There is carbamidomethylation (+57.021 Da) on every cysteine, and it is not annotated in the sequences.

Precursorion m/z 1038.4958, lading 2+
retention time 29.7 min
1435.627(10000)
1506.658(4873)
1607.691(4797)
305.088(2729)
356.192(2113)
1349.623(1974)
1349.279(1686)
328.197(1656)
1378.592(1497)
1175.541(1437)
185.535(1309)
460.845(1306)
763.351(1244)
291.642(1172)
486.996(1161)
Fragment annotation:
1378.592 → y13
1435.627 → y14 +G
1506.658 → y15 +A
1607.691 → y16 +T
356.192 → b5
328.197 → a5
Putative peptide: GIGGALTAGGTNASGETEEEVR (confidence 0.60)
Observed mass: 2074.977 Da

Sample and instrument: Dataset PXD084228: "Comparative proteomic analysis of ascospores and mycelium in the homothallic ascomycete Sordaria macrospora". The sample comes from Sordaria macrospora. Mycelium (liquid SWG, 4 days) or ascospores (solid SWG, 9-12 days) ground in liquid nitrogen, lysed; 12% SDS-PAGE lanes cut into 6 slices, in-gel digestion, C18 STAGE tips; nanoLC C18 on Q Exactive HF, data-dependent top-10 HCD. Conditions of this sample: genotype: wild type; medium: SWG medium. The proteins had been digested by trypsin. Tandem mass spectra were obtained on Q Exactive HF by means of HCD fragmentation.